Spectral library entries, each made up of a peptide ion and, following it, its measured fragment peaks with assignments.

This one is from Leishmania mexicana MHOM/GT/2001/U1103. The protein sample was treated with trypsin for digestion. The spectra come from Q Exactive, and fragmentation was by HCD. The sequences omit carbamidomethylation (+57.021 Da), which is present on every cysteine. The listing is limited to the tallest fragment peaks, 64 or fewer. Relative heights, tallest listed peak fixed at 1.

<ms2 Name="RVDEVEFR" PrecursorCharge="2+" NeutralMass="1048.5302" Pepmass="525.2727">
<mz>190.098 211.156 229.120 245.077 263.787 272.171 299.219 305.159 312.152 322.187 332.656 352.196 354.177 369.225 371.203 420.966 441.198 472.250 483.220 500.245 516.754 517.263 537.315 550.299 571.326 582.289 599.314 679.341 683.339 700.365 711.328 728.356 794.361 795.379 830.398 847.428 848.451 875.434 876.418 893.432 902.760 904.418 905.438 990.482</mz>
<I>0.136 0.244 0.037 0.037 0.031 0.083 0.043 0.233 0.048 1.000 0.035 0.057 0.134 0.074 0.429 0.033 0.050 0.056 0.207 0.432 0.248 0.038 0.347 0.174 0.060 0.067 0.245 0.301 0.196 0.428 0.226 0.699 0.293 0.042 0.037 0.161 0.049 0.052 0.055 0.298 0.038 0.052 0.053 0.059</I>
<assignment>"" "" "" "int. DE" "" "" "" "y2-NH3" "" "y2" "" "" "b3-NH3" "" "b3" "" "" "a4" "b4-NH3" "b4" "p-NH3^2" "" "" "y4" "" "b5-NH3" "b5" "y5" "" "a6" "b6-NH3" "b6" "y6" "" "" "a7" "" "b7" "y7-NH3" "y7" "" "" "" ""</assignment>
</ms2>
Confidence in the match: 99%

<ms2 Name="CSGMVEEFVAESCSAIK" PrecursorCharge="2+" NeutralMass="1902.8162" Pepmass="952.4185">
<mz>189.069 196.071 201.087 203.048 220.074 229.118 230.059 231.079 248.070 259.092 260.197 276.100 286.084 287.081 301.099 305.055 305.091 317.091 319.107 331.234 343.108 358.162 359.100 359.138 360.132 375.170 376.183 388.131 406.155 408.138 418.266 419.109 426.174 429.214 436.132 447.224 459.212 487.217 490.181 499.163 505.227 507.206 517.174 535.190 558.258 570.194 576.262 578.299 588.212 606.223 665.328 705.300 776.364 794.371 847.395 865.407 964.478 1111.546 1222.576 1240.593 1333.599 1351.625 1369.621 1468.687</mz>
<I>0.021 0.062 0.049 0.017 0.080 0.058 0.095 0.019 0.255 0.062 0.066 0.086 0.017 0.295 0.023 0.023 1.000 0.016 0.057 0.057 0.041 0.067 0.020 0.037 0.228 0.049 0.019 0.066 0.069 0.124 0.112 0.020 0.022 0.021 0.231 0.042 0.024 0.045 0.017 0.038 0.048 0.042 0.047 0.095 0.047 0.016 0.021 0.120 0.023 0.047 0.259 0.057 0.018 0.148 0.017 0.386 0.205 0.157 0.040 0.146 0.020 0.049 0.177 0.099</I>
<assignment>"int. GM" "" "int. AE" "" "a2" "int. VE" "b2-H2O" "" "b2" "int. EE" "y2" "int. SGM" "" "b3-H2O" "int. CSA-H2O" "" "b3" "" "int. CSA" "y3" "" "int. VEE" "" "" "" "int. SGMV" "int. EFV" "" "" "a4" "y4" "" "" "" "b4" "int. EFVA" "" "" "" "" "int. VEEF" "" "" "" "" "" "" "y5" "" "" "y6" "" "y7-H2O" "y7" "y8-H2O" "y8" "y9" "y10" "y11-H2O" "y11" "" "y12-H2O" "y12" "y13"</assignment>
</ms2>
Confidence in the match: 99%

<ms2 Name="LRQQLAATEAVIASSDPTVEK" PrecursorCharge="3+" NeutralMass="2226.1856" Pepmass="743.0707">
<mz>181.097 199.107 223.108 231.099 276.156 280.166 282.148 302.132 362.545 369.999 393.200 541.805 573.323 639.386 775.380 781.472 862.412 882.512 933.449 1011.559 1046.530 1047.537 1054.608 1082.592 1153.645 1181.660</mz>
<I>0.062 0.066 0.070 0.069 0.071 0.103 0.059 0.069 0.063 0.068 0.086 0.078 1.000 0.101 0.105 0.159 0.429 0.122 0.353 0.130 0.131 0.134 0.106 0.437 0.221 0.318</I>
<assignment>"int. PT-H2O" "int. PT" "" "int. TE" "y2" "" "" "int. ATE" "" "" "" "b10^2" "y5" "b5" "y7" "b7" "y8" "b8" "y9" "b9" "y10" "y10 iso1" "" "b10" "" "b11"</assignment>
</ms2>
Confidence in the match: 99%

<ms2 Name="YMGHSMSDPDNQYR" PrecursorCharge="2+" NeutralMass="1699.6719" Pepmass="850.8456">
<mz>195.088 200.103 219.112 225.098 228.113 232.140 243.109 246.099 256.108 257.162 264.109 267.117 274.187 282.120 298.133 308.118 317.099 321.156 326.129 327.132 338.182 344.157 347.166 356.156 359.153 378.132 387.151 389.213 395.147 449.214 455.188 461.197 466.244 489.193 531.202 558.199 563.261 576.225 580.191 580.283 580.372 597.209 614.258 615.219 689.249 775.334 792.210 792.237 792.363 832.439 833.427 891.313 907.387 909.324 994.423 997.424 1097.493 1125.465 1153.522 1194.492 1212.493 1254.574 1255.553 1406.574</mz>
<I>0.167 0.046 0.120 0.067 0.064 0.089 0.017 0.012 0.036 0.013 0.056 0.104 0.344 0.061 0.012 0.014 0.012 0.014 0.021 0.031 0.019 0.015 0.017 0.014 0.032 0.017 0.017 0.063 0.020 0.012 0.052 0.139 0.014 0.053 0.018 0.063 0.044 0.047 0.030 0.323 0.015 0.015 0.013 0.040 0.013 0.077 0.015 0.014 1.000 0.048 0.043 0.012 0.039 0.053 0.120 0.035 0.012 0.149 0.036 0.037 0.276 0.020 0.035 0.047</I>
<assignment>"int. GH" "" "" "int. HS" "" "" "int. NQ" "" "" "" "int. GHS-H2O" "a2" "" "int. GHS" "" "" "" "y2-NH3" "int. MGH" "int. PDN" "y2" "" "" "" "" "" "" "" "" "y3-NH3" "int. PDNQ" "a4" "y3" "b4" "" "" "y4-NH3" "b5" "" "y4" "" "" "" "" "b6-H2O" "y6-NH3" "" "" "y6" "" "" "b8-H2O" "y7" "b8" "y8" "" "" "y9" "" "y10-H2O" "y10" "" "" "y12"</assignment>
</ms2>
Confidence in the match: 99%

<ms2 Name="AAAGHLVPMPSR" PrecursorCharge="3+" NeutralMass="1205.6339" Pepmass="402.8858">
<mz>185.093 185.165 195.088 197.129 201.105 201.123 202.119 218.150 223.155 229.100 235.119 238.129 245.124 248.113 251.149 262.151 266.125 278.113 283.144 296.683 299.171 308.171 309.167 315.167 324.166 331.221 332.192 337.161 341.192 342.177 351.212 359.203 363.183 371.223 379.208 380.206 405.226 408.199 410.743 419.748 422.254 425.182 450.239 462.248 473.218 478.280 490.244 493.291 495.257 505.249 521.281 549.316 569.286 570.270 576.292 587.297 589.293 592.360 620.351 642.323 686.366 723.428 799.451 849.374</mz>
<I>0.046 0.039 0.132 0.061 0.133 0.078 0.043 0.105 0.061 0.069 0.037 0.043 0.102 0.063 0.070 0.086 0.468 0.061 0.131 0.023 0.065 0.129 0.113 0.042 0.046 0.024 0.068 0.121 0.092 0.412 0.091 0.810 0.023 0.102 0.224 0.162 0.035 0.251 0.051 0.105 0.070 0.053 0.123 0.049 0.039 0.094 0.134 0.115 0.098 0.048 0.256 0.080 0.037 0.067 0.040 1.000 0.068 0.033 0.218 0.107 0.311 0.049 0.252 0.048</I>
<assignment>"int. PS" "" "int. GH" "int. VP" "int. PM-CO" "" "" "" "int. HL-CO" "int. PM" "" "" "y2-NH3" "" "int. HL" "y2" "int. AGH" "" "" "" "" "int. GHL" "" "" "" "" "" "int. AAGH" "y3-H2O" "y3-NH3" "" "y3" "" "" "y11^3" "a5" "" "b5" "" "" "" "" "" "" "y4-NH3" "" "y4" "a6" "" "" "b6" "" "y5-H2O" "y5-NH3" "" "y5" "" "a7" "b7" "" "y6" "" "y7" ""</assignment>
</ms2>
Confidence in the match: 99%